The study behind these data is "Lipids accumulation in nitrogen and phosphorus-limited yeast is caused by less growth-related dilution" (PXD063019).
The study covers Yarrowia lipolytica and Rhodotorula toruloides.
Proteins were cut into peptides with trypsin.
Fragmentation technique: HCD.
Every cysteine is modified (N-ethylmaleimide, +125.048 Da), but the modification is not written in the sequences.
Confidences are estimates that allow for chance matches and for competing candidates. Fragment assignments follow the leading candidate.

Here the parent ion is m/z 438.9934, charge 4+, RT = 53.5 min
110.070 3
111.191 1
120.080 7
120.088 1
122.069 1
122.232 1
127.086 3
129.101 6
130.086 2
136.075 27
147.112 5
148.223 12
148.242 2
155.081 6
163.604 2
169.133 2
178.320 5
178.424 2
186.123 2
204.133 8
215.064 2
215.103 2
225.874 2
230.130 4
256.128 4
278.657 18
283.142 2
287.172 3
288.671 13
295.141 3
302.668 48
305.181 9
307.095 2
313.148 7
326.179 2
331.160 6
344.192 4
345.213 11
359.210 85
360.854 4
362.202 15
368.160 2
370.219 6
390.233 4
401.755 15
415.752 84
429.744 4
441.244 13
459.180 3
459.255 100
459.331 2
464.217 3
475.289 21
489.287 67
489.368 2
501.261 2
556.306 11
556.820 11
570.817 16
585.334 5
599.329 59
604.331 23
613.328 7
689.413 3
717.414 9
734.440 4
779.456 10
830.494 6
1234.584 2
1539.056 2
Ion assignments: 147.11 = y1 | 204.13 = y2 | 305.18 = y3 | 362.20 = y4 | 459.26 = y5 | 230.13 = y5²⁺ | 556.31 = y6 | 278.66 = y6²⁺ | 613.33 = y7 | 370.22 = b3 | 604.33 = b5 | 302.67 = b5²⁺ | 717.41 = b6 | 359.21 = b6²⁺ | 830.49 = b7 | 415.75 = b7²⁺ | 489.29 = b8²⁺ | 570.82 = b9²⁺ | 599.33 = b10²⁺ | 129.10 = y1-H2O | 130.09 = y1-NH3 | 186.12 = y2-H2O | 287.17 = y3-H2O | 344.19 = y4-H2O | 441.24 = y5-H2O | 689.41 = a6 | 127.09 = internal GP-CO | 155.08 = internal GP | 256.13 = internal PGT | 313.15 = internal PGTG | 368.16 = internal FYG | 110.07 = imm(H) | 120.08 = imm(F) | 136.08 = imm(Y)
Possible identities:
1. NRVPHLLFYGPPGTGK (99%)
Cleavages seen: 12 of 15
Measured neutral mass: 1751.944 Da
Order not shown by the fragments: N1-V3, P4-H5